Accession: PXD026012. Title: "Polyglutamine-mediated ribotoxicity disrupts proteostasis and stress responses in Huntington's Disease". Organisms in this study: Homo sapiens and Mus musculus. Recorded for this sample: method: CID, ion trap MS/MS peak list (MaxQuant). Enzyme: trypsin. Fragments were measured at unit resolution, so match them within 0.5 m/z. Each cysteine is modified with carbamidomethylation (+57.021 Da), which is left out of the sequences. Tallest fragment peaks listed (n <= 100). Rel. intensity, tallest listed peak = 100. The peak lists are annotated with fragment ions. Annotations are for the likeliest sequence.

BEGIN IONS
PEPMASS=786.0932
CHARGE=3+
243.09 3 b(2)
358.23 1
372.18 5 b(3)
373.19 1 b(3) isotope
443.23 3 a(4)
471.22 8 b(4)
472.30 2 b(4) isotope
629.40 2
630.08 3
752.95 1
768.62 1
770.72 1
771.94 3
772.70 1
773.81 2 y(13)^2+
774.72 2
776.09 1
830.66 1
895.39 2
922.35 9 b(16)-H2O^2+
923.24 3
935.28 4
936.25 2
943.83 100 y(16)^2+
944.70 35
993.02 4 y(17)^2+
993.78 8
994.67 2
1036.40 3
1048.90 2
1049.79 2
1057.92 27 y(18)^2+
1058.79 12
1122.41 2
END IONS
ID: IEEVPELPLVVEDK[+43.0058]VEGYKK
P(correct): 0.20
Runners-up: IEEVPELPLVVEDKVEGYK[+43.0058]K (0.15); anything else (0.65)
Precursor neutral mass: 2355.258 Da